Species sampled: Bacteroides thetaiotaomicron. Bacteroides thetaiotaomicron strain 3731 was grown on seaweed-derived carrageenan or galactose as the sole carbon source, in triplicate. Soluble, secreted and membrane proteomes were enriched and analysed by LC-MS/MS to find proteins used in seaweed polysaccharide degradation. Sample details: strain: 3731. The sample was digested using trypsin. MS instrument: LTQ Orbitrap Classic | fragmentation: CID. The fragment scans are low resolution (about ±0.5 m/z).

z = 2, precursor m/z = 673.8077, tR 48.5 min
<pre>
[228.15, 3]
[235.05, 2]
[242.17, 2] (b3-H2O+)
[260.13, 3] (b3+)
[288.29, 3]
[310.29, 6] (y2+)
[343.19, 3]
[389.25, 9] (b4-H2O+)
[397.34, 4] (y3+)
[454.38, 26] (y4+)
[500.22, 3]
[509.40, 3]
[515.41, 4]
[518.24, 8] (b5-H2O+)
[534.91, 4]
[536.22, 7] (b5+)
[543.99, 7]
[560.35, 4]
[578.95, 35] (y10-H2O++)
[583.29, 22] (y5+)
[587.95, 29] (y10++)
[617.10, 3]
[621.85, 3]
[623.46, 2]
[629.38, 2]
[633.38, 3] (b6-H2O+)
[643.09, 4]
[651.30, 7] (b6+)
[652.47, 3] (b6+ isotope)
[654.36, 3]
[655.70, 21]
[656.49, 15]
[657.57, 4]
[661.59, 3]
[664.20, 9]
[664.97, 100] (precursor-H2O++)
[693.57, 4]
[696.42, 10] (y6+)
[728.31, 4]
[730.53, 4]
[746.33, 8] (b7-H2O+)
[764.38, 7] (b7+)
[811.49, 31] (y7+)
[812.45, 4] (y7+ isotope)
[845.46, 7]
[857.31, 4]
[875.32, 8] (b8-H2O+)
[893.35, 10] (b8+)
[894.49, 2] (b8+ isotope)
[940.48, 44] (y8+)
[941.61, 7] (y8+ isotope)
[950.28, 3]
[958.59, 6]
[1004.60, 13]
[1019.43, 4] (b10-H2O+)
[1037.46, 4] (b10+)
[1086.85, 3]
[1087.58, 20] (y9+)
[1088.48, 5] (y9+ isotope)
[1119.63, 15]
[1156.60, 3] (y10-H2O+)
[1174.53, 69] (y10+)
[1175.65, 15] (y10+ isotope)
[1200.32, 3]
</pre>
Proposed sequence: TASFEDIEGSYK
Confidence: very strong
Mods: none; Mass error: -2.2 ppm; Bond coverage: 9 of 11; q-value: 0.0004; Neutral mass: 1345.601 Da